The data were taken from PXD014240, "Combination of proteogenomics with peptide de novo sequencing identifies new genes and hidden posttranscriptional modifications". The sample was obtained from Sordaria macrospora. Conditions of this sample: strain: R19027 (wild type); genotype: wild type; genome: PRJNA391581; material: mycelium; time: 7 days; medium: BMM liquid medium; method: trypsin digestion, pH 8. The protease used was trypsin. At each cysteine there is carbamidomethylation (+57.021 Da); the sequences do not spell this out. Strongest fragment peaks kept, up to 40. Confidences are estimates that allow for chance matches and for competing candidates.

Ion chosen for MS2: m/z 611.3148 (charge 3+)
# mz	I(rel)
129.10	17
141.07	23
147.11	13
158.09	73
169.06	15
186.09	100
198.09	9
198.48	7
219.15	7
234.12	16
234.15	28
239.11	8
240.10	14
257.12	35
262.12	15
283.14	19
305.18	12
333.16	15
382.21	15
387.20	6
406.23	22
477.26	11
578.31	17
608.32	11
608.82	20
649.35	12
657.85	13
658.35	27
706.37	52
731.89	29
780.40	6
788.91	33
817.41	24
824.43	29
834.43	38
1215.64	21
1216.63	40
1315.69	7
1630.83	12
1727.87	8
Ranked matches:
#1 NAANFVGD(-18.01)KVQGATATASK	probable
Monoisotopic mass: 1830.9224 Da
Mass error: +0.1 ppm
Explained intensity: 70%
Cleavages seen: 13 of 18
Protein: Glucose-repressible protein (SMACR_02601, A0A8S9A659)
Residues whose order the peaks leave open: N1-A2, N4-F5, G7-V10
Fragment assignments: 129.10 is y1-H2O; 147.11 is y1; 158.09 is a2; 169.06 is b2-NH3; 186.09 is b2; 234.12 is internal NF-CO; 234.15 is y2; 239.11 is b3-H2O; 240.10 is b3-NH3; 257.12 is b3; 262.12 is internal NF; 283.14 is internal GD(-18.01)K; 305.18 is y3; 333.16 is internal ANF; 382.21 is internal VGD(-18.01)K; 406.23 is y4; 477.26 is y5; 578.31 is y6; 608.32 is y13^2+; 649.35 is y7; 657.85 is y14^2+; 706.37 is y8; 817.41 is y9-NH3; 834.43 is y9; 1215.64 is y13